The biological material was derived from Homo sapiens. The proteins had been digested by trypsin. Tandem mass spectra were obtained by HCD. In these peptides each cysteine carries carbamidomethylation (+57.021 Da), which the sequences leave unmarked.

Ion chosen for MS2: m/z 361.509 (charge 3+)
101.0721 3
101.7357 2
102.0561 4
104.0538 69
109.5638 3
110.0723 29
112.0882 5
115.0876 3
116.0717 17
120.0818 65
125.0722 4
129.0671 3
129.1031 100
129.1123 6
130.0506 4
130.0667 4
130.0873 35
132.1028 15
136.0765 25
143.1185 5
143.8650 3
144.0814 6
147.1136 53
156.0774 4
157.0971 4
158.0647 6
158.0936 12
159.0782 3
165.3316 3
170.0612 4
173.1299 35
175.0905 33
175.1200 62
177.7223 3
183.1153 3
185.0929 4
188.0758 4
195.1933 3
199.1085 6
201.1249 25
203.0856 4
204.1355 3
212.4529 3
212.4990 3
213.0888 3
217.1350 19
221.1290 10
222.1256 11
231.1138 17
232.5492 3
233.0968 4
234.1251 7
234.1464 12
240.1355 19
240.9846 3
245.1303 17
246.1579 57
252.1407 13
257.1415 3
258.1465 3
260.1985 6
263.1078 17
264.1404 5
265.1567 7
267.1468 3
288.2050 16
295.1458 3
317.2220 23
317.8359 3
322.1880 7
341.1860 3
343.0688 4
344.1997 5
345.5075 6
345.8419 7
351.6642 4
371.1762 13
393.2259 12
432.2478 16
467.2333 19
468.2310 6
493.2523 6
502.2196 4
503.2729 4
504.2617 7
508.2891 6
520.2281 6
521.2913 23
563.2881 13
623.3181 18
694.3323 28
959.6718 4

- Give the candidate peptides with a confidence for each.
  MEKMMDGIK (near certain, 99%)

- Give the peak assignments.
  immonium E = 102.06, immonium M = 104.05, y(1)-H2O = 129.10, y(1)-NH3 = 130.09, y(1) = 147.11, a(2) = 233.10, y(2) = 260.20, y(3) = 317.22, b(3)-H2O = 371.18, y(4) = 432.25, y(8)-H2O²⁺ = 467.23, b(4)-H2O = 502.22, b(4) = 520.23, y(5) = 563.29, y(6) = 694.33

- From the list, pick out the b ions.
  b4.